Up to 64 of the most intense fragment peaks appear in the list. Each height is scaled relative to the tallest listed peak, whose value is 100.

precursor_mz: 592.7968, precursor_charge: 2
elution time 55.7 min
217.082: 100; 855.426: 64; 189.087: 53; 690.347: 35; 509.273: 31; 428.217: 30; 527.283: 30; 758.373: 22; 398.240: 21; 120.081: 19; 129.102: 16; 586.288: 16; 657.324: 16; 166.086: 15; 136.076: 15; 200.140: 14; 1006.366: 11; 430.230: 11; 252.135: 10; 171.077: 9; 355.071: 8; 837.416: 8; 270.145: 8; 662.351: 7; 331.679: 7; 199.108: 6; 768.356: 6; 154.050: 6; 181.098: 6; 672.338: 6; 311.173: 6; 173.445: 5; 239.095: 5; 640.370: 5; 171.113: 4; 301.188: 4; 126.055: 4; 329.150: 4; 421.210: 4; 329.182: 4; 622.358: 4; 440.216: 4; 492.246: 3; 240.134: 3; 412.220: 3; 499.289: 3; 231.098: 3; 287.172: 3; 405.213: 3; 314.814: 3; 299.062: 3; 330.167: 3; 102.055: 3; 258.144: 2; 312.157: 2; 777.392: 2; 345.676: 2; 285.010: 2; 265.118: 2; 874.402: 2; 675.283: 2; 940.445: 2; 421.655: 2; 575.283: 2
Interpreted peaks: 166.086: y1; 329.150: y2; 586.288: y4; 657.324: y5; 758.373: y6; 855.426: y7; 428.217: y7++; 217.082: b2; 330.167: b3; 837.416: y7-H2O; 312.157: b3-H2O; 189.087: a2; 171.113: internal-PT-CO; 181.098: internal-PT-H2O; 199.108: internal-PT; 200.140: internal-AK; 240.134: internal-KE-H2O; 252.135: internal-PTA-H2O; 258.144: internal-KE; 270.145: internal-PTA; 301.188: internal-TAK; 311.173: internal-AKE-H2O; 329.182: internal-AKE; 398.240: internal-PTAK; 421.210: internal-KEY; 430.230: internal-TAKE; 492.246: internal-AKEY; 527.283: internal-PTAKE; 690.347: internal-PTAKEY; 102.055: immonium E; 120.081: immonium F; 136.076: immonium Y
Best hit: SELPTAKEYF
Reliability: firm
Alternative assignments: -
PTMs: none
Elemental formula: C55H81N11O18
Precursor mass error: +2.5 ppm
Intensity explained: 76%
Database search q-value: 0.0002
From protein: Ubiquitin carboxyl-terminal hydrolase 7 (USP7, Q93009)
Protein positions: 778-787
Taxon: Homo sapiens
Observed mass: 1183.579 Da
Residues the ladder does not order: S1-E2, K7-E8

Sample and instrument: The sample was obtained from Homo sapiens. Enzyme field: none; sample not digested. Recorded on Orbitrap Fusion.